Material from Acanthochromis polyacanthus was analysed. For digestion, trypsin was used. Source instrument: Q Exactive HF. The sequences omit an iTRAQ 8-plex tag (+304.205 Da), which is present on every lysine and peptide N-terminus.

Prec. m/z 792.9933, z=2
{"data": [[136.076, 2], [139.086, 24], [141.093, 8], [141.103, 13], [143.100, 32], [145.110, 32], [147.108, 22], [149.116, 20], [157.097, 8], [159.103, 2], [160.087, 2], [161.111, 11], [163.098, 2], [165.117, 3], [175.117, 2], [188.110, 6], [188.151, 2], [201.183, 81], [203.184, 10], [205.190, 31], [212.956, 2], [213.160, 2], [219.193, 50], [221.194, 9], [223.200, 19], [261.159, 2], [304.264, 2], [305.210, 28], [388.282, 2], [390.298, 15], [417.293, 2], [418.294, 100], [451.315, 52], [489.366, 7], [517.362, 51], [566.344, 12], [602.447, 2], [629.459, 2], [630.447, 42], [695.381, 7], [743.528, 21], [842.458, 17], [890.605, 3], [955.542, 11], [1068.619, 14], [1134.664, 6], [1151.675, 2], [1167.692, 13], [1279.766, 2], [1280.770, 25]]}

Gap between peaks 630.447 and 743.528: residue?
Spacing 113.081 -> leucine or isoleucine (L/I), residue mass 113.084.

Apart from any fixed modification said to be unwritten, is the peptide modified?
No modifications to list.

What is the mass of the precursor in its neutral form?
It is 1583.972 Da, since (m/z − 1.00728) × 2 gives that value.

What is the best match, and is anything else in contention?
#1 LVLIFEDK - very strong, 99%

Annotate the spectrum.
451.32,y1
566.34,y2
695.38,y3
842.46,y4
955.54,y5
1068.62,y6
1167.69,y7
418.29,b1
517.36,b2
630.45,b3
743.53,b4
890.61,b5
1134.66,b7
390.30,a1
489.37,a2
602.45,a3
213.16,int. VL
261.16,int. IF
305.21,cleaved tag

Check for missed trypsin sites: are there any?
Zero missed sites.

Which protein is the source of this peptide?
Allograft inflammatory factor 1-like (A0A3Q1ERR1), residues 126 to 133 (shared; other genes: 1).

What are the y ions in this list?
y1, y2, y3, y4, y5, y6 and y7.

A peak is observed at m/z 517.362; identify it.
The identity of the m/z 517.362 peak is b2: the first 2 residues (LV), charge 1+.